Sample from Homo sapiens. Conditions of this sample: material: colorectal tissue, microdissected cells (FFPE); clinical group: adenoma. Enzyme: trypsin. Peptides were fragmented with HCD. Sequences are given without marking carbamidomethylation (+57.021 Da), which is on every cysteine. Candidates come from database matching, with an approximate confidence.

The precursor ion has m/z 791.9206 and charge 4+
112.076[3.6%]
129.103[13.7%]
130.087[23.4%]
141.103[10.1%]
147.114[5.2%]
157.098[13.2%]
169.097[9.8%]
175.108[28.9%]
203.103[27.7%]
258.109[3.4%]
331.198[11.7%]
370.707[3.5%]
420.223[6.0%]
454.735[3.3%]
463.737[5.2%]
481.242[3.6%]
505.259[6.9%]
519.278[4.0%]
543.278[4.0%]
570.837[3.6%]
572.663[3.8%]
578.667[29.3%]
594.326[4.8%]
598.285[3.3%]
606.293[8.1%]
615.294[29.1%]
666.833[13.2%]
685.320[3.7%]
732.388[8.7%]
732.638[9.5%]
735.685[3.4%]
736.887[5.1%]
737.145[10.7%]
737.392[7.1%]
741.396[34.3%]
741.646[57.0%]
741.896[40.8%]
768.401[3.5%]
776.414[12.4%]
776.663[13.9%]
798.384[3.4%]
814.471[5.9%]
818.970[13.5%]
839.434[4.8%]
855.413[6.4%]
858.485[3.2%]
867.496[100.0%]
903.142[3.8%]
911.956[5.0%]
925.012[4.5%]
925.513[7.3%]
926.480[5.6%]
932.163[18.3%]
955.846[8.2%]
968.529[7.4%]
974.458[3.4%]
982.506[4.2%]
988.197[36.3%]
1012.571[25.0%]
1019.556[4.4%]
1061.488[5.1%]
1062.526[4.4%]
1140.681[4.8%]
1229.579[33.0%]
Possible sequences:
#1 TTPASGERGIASTSDPPTANIKPTPVVSTPSK, 0.90
Formula: C135H226N38O49 | Calculated monoisotopic mass: 3163.6361 Da | Mass error: +5.4 ppm | Intensity explained: 71% | Bond coverage: 15 of 31 | From protein: Nucleoprotein TPR (TPR, P12270) | Position in protein: 1649-1680 | Taxon: Homo sapiens | Order not fixed by the main ion series: G6-I10, A11-T13, P17-I21, P23-T24, P25-V27, S28-T29, P30-S31
Labelled peaks: 147.11 y1, 331.20 y3, 519.28 y5, 814.47 y8, 1012.57 y10, 1140.68 y11, 570.84 y11^2+, 818.97 y16^2+, 867.50 y17^2+, 578.67 y17^3+, 925.01 y18^2+, 968.53 y19^2+, 732.39 y22^3+, 903.14 y27^3+, 932.16 y28^3+, 955.85 y29^3+, 988.20 y30^3+, 741.40 y30^4+, 203.10 b2, 129.10 y1-H2O, 130.09 y1-NH3, 157.10 y3-H2O^2+, 858.49 y17-H2O^2+, 855.41 b18-NH3^2+, 175.11 a2, 141.10 int PA-CO, 169.10 int PA, 481.24 int PPTAN, 594.33 int PPTANI, 741.65 y30^4+ iso1, 741.90 y30^4+ iso2, 925.51 y18^2+ iso1